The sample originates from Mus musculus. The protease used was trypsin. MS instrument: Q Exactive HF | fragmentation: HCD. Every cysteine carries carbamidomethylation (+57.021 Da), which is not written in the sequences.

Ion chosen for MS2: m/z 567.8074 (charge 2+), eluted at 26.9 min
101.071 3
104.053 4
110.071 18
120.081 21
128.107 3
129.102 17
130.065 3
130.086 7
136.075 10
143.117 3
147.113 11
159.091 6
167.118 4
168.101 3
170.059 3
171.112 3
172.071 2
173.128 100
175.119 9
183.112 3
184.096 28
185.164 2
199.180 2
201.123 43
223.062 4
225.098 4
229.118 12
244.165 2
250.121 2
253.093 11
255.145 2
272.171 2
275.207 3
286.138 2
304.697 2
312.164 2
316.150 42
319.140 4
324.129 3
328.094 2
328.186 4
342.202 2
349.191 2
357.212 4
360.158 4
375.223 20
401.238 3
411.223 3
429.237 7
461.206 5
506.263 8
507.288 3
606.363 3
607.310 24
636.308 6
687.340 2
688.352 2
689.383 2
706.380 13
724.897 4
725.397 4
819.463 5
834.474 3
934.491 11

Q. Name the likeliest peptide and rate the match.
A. SLDLVTMK[+100.0160]K (confidence 99%)

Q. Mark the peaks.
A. {"104.05": "Imm-M", "129.10": "y1-H2O", "130.09": "y1-NH3", "147.11": "y1", "173.13": "a2", "183.11": "b2-H2O", "201.12": "b2", "229.12": "int(LD)", "316.15": "b3", "328.19": "int(DLV)", "342.20": "int(LDL)", "357.21": "y2-H2O", "360.16": "int(MK[+100.0160])", "375.22": "y2", "401.24": "a4", "411.22": "b4-H2O", "429.24": "b4", "461.21": "int(TMK[+100.0160])", "506.26": "y3", "607.31": "y4", "706.38": "y5", "819.46": "y6", "934.49": "y7"}

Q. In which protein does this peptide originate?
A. Septin-6 (Septin6, Q9R1T4), residues 164 to 172; it is shared, with other genes numbering 2.

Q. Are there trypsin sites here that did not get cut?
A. No.